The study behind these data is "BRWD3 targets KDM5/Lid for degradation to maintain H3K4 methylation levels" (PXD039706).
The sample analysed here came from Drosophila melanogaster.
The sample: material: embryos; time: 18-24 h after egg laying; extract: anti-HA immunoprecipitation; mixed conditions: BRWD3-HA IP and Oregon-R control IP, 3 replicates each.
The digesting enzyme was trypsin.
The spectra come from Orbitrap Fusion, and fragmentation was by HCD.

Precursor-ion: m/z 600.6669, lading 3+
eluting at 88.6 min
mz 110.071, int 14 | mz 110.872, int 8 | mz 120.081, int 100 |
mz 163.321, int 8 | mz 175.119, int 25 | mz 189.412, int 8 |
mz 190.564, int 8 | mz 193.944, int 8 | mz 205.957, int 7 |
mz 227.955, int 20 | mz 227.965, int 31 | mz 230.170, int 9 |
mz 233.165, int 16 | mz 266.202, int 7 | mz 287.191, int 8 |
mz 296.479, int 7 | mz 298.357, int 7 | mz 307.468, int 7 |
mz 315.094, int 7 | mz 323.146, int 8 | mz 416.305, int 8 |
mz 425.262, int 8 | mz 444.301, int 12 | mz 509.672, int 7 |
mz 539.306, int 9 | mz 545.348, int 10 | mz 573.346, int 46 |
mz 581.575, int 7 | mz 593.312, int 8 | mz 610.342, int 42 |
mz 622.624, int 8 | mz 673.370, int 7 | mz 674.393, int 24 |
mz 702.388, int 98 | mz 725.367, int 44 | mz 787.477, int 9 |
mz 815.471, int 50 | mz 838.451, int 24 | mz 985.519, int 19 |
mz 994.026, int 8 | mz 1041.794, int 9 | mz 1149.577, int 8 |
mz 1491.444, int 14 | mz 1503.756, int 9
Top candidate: (tmt)-TLEELFLDANHIR
Probability correct: 0.99
Modified residues: a TMT 6/10/11-plex tag on the N-terminus; Share of listed intensity explained: 71%; Backbone bonds with an ion: 10 of 12; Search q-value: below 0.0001; Neutral mass: 1798.979 Da; Residues the ladder does not order: T1-L2, H11-I12
Peak annotations: 110.071 -> H immonium; 120.081 -> F immonium; 175.119 -> y1; 230.170 -> intact tag; 323.146 -> internal ANH; 416.305 -> a2; 425.262 -> y3; 444.301 -> b2; 539.306 -> y4; 545.348 -> a3; 573.346 -> b3; 593.312 -> y5-NH3; 610.342 -> y5; 674.393 -> a4; 702.388 -> b4; 725.367 -> y6; 787.477 -> a5; 815.471 -> b5; 838.451 -> y7; 985.519 -> y8